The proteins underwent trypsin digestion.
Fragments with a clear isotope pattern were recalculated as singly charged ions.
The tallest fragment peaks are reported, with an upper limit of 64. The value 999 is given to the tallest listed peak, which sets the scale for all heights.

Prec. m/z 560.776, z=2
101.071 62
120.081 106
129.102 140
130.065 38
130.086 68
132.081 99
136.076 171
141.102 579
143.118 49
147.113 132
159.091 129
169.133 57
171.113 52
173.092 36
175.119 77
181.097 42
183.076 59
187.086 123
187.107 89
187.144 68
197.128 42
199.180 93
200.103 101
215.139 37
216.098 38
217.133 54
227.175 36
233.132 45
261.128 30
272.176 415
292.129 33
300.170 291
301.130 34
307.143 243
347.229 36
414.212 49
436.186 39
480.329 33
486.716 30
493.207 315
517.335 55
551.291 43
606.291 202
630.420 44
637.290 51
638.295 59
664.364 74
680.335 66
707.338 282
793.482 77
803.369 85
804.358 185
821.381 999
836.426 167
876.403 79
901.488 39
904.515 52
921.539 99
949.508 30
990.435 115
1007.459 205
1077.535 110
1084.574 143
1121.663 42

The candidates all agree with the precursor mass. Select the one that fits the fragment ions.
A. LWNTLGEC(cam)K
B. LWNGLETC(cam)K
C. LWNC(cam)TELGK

A
b and y ions matched in the spectrum: 10 for A, 7 for B and 6 for C.

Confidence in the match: almost certain
Fragment annotation: 821.381 (y7) | 272.176 (a2) | 493.207 (y4) | 300.170 (b2) | 707.338 (y6) | 307.143 (y2) | 1007.459 (y8) | 606.291 (y5) | 804.358 (y7-17) | 129.102 (y1-18) | 147.113 (y1) | 159.091 (imm(W)) | 990.435 (y8-17) | 803.369 (y7-18) | 187.144 (int. TL-28) | 130.086 (y1-17) | 171.113 (int. LG) | 414.212 (b3) | 143.118 (int. LG-28) | 197.128 (int. TL-18) | 436.186 (y3) | 216.098 (int. NT) | 215.139 (int. TL) | 301.130 (int. WN)